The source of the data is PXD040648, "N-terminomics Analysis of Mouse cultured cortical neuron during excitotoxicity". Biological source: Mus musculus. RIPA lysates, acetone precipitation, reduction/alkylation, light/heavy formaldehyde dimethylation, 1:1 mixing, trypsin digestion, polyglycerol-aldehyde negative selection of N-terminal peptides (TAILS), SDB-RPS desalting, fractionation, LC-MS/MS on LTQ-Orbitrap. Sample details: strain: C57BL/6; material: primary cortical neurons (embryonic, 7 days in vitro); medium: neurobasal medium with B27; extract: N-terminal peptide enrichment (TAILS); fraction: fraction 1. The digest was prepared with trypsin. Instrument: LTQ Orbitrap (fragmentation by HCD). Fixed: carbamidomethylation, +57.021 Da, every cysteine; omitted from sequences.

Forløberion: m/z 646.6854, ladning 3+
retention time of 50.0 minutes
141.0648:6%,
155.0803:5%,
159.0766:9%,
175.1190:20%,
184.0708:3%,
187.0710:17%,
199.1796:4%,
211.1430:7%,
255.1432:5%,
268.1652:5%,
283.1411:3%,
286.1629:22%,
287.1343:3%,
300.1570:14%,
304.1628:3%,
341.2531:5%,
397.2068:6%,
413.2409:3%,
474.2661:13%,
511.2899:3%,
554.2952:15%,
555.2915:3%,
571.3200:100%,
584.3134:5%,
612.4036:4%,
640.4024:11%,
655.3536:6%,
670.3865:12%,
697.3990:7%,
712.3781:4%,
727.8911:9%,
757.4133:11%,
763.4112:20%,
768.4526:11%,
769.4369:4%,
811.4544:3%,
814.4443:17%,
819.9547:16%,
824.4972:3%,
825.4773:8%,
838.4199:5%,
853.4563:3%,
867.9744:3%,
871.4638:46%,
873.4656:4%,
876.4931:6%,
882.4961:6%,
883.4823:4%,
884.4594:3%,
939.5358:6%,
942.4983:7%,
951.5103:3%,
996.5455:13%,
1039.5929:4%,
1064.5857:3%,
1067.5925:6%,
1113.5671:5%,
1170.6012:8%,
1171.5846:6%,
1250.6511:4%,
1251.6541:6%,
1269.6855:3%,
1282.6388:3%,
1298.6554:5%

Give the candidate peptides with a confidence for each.
GEIIAK[Dimethyl]QGGGGAGGSVPGIER
Estimated probability: 90%

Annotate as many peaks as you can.
155.0803 → internal PG
159.0766 → a2+
175.1190 → y1+
187.0710 → b2+
268.1652 → internal PGI
286.1629 → y5++
287.1343 → y2-NH3+
300.1570 → b3+
304.1628 → y2+
341.2531 → internal IAK[Dimethyl]
397.2068 → internal PGIE
413.2409 → b4+
474.2661 → y4+
554.2952 → y5-NH3+
571.3200 → y5+
640.4024 → b6+
670.3865 → y6+
727.8911 → y16++
757.4133 → y7+
763.4112 → y17++
768.4526 → b7+
814.4443 → y8+
819.9547 → y18++
825.4773 → b8+
853.4563 → y9-H2O+
867.9744 → y19-NH3++
871.4638 → y9+
873.4656 → b20-H2O++
876.4931 → y19++
882.4961 → b9+
939.5358 → b10+
942.4983 → y10+
996.5455 → b11+
1039.5929 → a12+
1067.5925 → b12+
1113.5671 → y13+
1170.6012 → y14+
1250.6511 → b15-H2O+
1251.6541 → b15-NH3+
1298.6554 → y15+

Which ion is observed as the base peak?
The ion observed at m/z 571.3200 is y5+. It represents the last 5 residues (PGIER), charge 1+.

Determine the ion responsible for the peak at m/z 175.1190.
m/z 175.1190 = y1+; the last residue (R), charge 1+.

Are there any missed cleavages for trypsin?
No missed sites.

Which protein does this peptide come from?
Heterogeneous nuclear ribonucleoprotein M (Hnrnpm, Q9D0E1), residues 382 to 402.